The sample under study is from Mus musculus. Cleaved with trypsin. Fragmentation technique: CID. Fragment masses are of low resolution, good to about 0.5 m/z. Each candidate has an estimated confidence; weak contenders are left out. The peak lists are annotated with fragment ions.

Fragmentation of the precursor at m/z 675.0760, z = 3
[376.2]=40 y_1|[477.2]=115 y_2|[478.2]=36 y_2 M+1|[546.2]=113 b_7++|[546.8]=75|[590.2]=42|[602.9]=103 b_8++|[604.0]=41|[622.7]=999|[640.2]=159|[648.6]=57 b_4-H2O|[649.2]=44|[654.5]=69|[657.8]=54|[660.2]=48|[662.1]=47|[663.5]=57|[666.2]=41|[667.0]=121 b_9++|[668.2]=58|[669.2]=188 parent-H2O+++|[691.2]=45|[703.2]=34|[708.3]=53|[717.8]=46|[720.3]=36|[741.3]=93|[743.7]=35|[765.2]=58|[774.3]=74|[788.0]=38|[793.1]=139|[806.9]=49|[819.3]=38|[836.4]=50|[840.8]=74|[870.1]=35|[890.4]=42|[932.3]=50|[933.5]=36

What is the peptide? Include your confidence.
- [+229.1629]-LIPLC[+57.0215]HQLQTITK[+229.1629] [0.99]

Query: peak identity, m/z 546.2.
m/z 546.2, ion b_7++, the first 7 residues (LIPLCHQ), charge 2+.

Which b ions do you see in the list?
b7, b8 and b9.